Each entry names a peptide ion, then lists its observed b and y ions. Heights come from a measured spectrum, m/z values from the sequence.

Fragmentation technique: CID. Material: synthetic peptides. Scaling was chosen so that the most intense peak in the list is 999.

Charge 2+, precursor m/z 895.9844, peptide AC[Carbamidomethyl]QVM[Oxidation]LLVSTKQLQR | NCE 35
	m=303.1775 h=26 y2+
	m=360.1336 h=73 b3+
	m=416.2616 h=79 y3+
	m=430.7511 h=4 y7++
	m=459.2020 h=69 b4+
	m=480.2853 h=19 y8++
	m=544.3202 h=255 y4+
	m=593.3693 h=16 y10++
	m=606.2374 h=51 b5+
	m=624.3279 h=10 b11++
	m=666.8870 h=64 y11++
	m=672.4152 h=160 y5+
	m=688.3572 h=7 b12++
	m=716.4213 h=71 y12++
	m=719.3215 h=101 b6+
	m=773.4628 h=247 y6+
	m=780.4505 h=53 y13++
	m=832.4056 h=271 b7+
	m=860.4658 h=999 y14++
	m=860.4948 h=999 y7+
	m=931.4740 h=194 b8+
	m=959.5632 h=639 y8+
	m=1018.5060 h=32 b9+
	m=1072.6473 h=411 y9+
	m=1119.5537 h=12 b10+
	m=1185.7313 h=225 y10+
	m=1247.6487 h=14 b11+
	m=1332.7667 h=151 y11+
	m=1375.7073 h=42 b12+
	m=1431.8352 h=40 y12+
	m=1488.7913 h=39 b13+
	m=1559.8938 h=6 y13+
	m=1616.8499 h=44 b14+

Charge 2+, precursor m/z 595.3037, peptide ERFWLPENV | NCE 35
	m=232.1292 h=38 y2+
	m=286.1510 h=22 b2+
	m=310.1530 h=2 b4++
	m=361.1718 h=6 y3+
	m=415.2214 h=8 b6++
	m=433.2194 h=11 b3+
	m=458.2245 h=999 y4+
	m=479.7427 h=6 b7++
	m=530.7823 h=6 y8++
	m=536.7642 h=224 b8++
	m=571.3086 h=88 y5+
	m=619.2987 h=71 b4+
	m=732.3828 h=926 b5+
	m=757.3879 h=7 y6+
	m=829.4355 h=11 b6+
	m=904.4564 h=20 y7+
	m=958.4781 h=68 b7+
	m=1060.5575 h=2 y8+
	m=1072.5210 h=14 b8+

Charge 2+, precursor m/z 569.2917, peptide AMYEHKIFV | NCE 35
	m=203.0849 h=89 b2+
	m=253.6705 h=1 y4++
	m=265.1547 h=386 y2+
	m=322.2000 h=30 y5++
	m=366.1482 h=54 b3+
	m=378.2387 h=19 y3+
	m=386.7213 h=19 y6++
	m=437.2180 h=88 b7++
	m=468.2529 h=884 y7++
	m=495.1908 h=49 b4+
	m=506.3337 h=159 y4+
	m=510.7522 h=999 b8++
	m=533.7731 h=171 y8++
	m=632.2497 h=101 b5+
	m=643.3926 h=310 y5+
	m=760.3447 h=131 b6+
	m=772.4352 h=122 y6+
	m=873.4287 h=509 b7+
	m=935.4985 h=235 y7+
	m=1020.4971 h=40 b8+
	m=1066.5391 h=2 y8+